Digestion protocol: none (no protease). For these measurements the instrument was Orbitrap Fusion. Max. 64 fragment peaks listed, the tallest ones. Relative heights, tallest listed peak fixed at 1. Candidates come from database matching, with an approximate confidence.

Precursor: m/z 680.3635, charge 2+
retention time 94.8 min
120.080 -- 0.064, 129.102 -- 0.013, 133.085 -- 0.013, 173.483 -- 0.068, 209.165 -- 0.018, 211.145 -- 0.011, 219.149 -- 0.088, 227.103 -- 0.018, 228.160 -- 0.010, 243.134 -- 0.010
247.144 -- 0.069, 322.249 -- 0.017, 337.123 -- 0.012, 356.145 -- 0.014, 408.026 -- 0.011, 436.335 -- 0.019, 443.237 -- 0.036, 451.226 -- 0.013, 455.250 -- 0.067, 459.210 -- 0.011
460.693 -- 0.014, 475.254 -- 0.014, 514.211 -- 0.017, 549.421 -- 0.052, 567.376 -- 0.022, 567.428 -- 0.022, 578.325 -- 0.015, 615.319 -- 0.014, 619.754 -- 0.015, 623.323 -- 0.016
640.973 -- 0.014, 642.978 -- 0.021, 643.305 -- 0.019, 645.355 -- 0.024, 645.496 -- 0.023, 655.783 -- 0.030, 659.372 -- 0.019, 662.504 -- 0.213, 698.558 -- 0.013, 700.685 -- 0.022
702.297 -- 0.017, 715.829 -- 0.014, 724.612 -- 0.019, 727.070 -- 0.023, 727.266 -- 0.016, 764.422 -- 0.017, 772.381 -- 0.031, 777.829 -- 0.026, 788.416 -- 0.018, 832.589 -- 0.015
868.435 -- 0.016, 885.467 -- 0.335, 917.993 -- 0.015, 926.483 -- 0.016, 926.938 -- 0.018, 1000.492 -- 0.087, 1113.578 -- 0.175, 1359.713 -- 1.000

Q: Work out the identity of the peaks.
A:
mz,ion
120.080,immonium F
219.149,a2
247.144,b2
356.145,int. PEE
443.237,y7++
475.254,b4
659.372,y5
788.416,y6
868.435,y7-NH3
885.467,y7
1000.492,y8
1113.578,y9
1359.713,parent

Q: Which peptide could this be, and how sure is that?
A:
#1 FVLDPEELERL | firm

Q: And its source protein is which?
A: Myomesin-2 (MYOM2, P54296), residues 994 to 1004.